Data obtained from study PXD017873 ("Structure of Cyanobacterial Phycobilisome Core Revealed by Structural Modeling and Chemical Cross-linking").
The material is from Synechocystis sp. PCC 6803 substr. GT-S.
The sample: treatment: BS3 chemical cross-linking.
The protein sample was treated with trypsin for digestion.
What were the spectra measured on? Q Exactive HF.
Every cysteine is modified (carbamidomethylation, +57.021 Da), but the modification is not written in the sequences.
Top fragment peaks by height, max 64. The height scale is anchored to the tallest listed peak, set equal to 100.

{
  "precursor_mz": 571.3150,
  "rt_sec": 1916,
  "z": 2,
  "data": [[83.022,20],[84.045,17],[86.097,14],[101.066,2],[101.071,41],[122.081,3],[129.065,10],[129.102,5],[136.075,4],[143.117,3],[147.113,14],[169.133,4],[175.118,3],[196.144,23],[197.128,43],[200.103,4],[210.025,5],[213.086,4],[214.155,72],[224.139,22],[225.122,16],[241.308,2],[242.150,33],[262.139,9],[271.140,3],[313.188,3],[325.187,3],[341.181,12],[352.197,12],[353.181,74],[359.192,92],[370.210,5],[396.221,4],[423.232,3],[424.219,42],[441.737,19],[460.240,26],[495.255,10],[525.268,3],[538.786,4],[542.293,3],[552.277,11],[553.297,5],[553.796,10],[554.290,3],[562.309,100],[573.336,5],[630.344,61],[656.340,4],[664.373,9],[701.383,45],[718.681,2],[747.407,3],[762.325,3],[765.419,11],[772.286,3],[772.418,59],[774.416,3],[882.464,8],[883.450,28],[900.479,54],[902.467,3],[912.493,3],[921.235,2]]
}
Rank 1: QIQAAGLTPDK 99%
Modifications: none
Formula: C49H84N14O17
Monoisotopic mass: 1140.6139 Da
Mass error: +1.4 ppm
Matched intensity: 84%
Cleavages seen: 8 of 10
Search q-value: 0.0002
Protein match: Negative aliphatic amidase regulator (amiC, P74390)
Precursor neutral mass: 1140.615 Da
Order not fixed by the main ion series: Q1-I2, G6-L7
Interpreted peaks: 84.045 (imm Q-NH3), 86.097 (imm L/I), 101.071 (a1), 129.065 (internal AG), 129.102 (y1-H2O), 147.113 (y1), 200.103 (internal QA), 213.086 (internal PD), 214.155 (a2), 224.139 (b2-H2O), 225.122 (b2-NH3), 242.150 (b2), 262.139 (y2), 271.140 (internal QAA), 313.188 (internal IQA), 341.181 (y3-H2O), 352.197 (b3-H2O), 353.181 (b3-NH3), 359.192 (y3), 370.210 (b3), 423.232 (b4-H2O), 424.219 (b4-NH3), 441.737 (y9-H2O++), 460.240 (y4), 495.255 (b5-NH3), 552.277 (b6-NH3), 562.309 (p-H2O++), 630.344 (y6), 664.373 (b7-H2O), 701.383 (y7), 765.419 (b8-H2O), 772.418 (y8), 882.464 (y9-H2O), 883.450 (y9-NH3), 900.479 (y9)